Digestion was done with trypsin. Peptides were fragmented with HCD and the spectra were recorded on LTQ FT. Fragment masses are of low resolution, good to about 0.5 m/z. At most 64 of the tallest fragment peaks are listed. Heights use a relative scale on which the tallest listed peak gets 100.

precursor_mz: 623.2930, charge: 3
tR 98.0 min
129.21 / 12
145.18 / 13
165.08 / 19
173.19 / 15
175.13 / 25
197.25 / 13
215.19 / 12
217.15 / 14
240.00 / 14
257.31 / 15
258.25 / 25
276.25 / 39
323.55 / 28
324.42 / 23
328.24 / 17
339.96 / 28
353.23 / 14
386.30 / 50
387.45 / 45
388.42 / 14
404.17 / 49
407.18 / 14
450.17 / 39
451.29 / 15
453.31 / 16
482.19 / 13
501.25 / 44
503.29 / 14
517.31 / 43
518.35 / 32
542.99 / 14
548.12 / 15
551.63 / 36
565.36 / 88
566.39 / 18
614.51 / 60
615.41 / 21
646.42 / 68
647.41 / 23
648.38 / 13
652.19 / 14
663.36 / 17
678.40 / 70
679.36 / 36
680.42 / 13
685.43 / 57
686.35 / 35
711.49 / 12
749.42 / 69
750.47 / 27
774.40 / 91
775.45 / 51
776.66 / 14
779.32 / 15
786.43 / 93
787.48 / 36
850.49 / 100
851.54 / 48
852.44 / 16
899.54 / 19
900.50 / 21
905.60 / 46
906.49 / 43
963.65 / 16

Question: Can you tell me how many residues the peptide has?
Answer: 15 residues long.

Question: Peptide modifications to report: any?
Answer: Yes. What should be reported: oxidation on M1 and oxidation on M14.

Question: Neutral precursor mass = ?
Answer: Applying (m/z − 1.00728) × 3 yields 1866.857 Da.

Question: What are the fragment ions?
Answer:
| m/z | ion |
|---|---|
| 175.13 | y1+ +R |
| 450.17 | y3+ +QM[+15.9949] |
| 565.36 | y4+ +D |
| 678.40 | y5+ +L |
| 339.96 | y5++ |
| 749.42 | y6+ +A |
| 850.49 | y7+ +T |
| 963.65 | y8+ +L |
| 482.19 | y8++ |
| 548.12 | y9++ +M |
| 276.25 | b2+ +M[+15.9949]Q |
| 404.17 | b3+ +Q |
| 517.31 | b4+ +L |
| 646.42 | b5+ +E |
| 774.40 | b6+ +Q |
| 905.60 | b7+ +M |
| 453.31 | b7++ |
| 258.25 | b2-H2O+ |
| 551.63 | b9-H2O++ |
| 451.29 | y3+ 13C |
| 566.39 | y4+ 13C |
| 647.41 | b5+ 13C |
| 679.36 | y5+ 13C |
| 750.47 | y6+ 13C |
| 775.45 | b6+ 13C |
| 851.54 | y7+ 13C |

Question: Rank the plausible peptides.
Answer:
1) M[+15.9949]QQLEQMLTALDQM[+15.9949]R [secure]